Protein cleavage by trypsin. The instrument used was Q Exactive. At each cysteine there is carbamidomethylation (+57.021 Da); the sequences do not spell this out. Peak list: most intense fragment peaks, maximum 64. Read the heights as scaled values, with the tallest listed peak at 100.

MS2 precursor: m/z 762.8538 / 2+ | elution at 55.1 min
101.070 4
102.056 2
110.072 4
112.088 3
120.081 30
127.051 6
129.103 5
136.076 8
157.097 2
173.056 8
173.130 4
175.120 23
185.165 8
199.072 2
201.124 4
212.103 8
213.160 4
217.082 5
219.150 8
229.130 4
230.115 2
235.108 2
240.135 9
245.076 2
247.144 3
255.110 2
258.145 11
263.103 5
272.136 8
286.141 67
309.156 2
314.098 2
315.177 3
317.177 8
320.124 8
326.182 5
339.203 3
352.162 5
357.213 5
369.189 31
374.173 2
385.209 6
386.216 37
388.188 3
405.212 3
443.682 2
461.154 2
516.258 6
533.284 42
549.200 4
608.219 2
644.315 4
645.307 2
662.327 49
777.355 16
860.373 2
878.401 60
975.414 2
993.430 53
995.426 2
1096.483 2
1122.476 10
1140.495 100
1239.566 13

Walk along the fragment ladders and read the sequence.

The precursor has m/z 762.8538 and charge 2+, which gives a neutral mass of 1523.693 Da.

With water plus a proton (19.018) as the starting point, the y ladder from the C-terminus reads:
y1 175.120: +156.102 = R
y3 386.216: +211.096 = maybe N + P; order not shown
y4 533.284: +147.068 = F
y5 662.327: +129.043 = E
y6 777.355: +115.028 = D
y7 878.401: +101.046 = T
y8 993.430: +115.029 = D
y9 1140.495: +147.065 = F
y10 1239.566: +99.071 = V
Subtract the last y ion from the whole peptide (MH+): 285.13 = maybe E + R, or V + W; order not shown

b ions: N-terminus first, starting mass one proton (1.007):
b2 173.056: +172.049 = maybe D + G; order not shown
b3 286.141: +113.085 = L/I
b4 385.209: +99.068 = V

Together the steps give [172.049]LVFDTDEF[211.096]R, with each open stretch written as its mass. L = Leu or Ile.

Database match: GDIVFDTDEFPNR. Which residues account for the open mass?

172.049 Da is GD, whose residues add up to 172.048.
211.096 Da is PN, whose residues add up to 211.096.
Total: 1523.689 Da calculated, 1523.693 Da from the precursor.

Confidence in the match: confident
Fragment ions:
102.056 → imm. E
112.088 → imm. R-NH3
120.081 → imm. F
173.056 → b2
175.120 → y1
185.165 → int(IV-CO)
199.072 → int(DT-H2O)
212.103 → int(PN)
213.160 → int(IV)
217.082 → int(DT)
219.150 → int(VF-CO)
235.108 → int(FD-CO)
245.076 → int(DE)
247.144 → int(VF)
258.145 → a3
263.103 → int(FD)
272.136 → y2-NH3
286.141 → b3
357.213 → a4
369.189 → y3-NH3
374.173 → int(EFP)
385.209 → b4
386.216 → y3
461.154 → int(DTDE)
516.258 → y4-NH3
533.284 → y4
644.315 → y5-H2O
645.307 → y5-NH3
662.327 → y5
777.355 → y6
878.401 → y7
975.414 → y8-H2O
993.430 → y8
1140.495 → y9
1239.566 → y10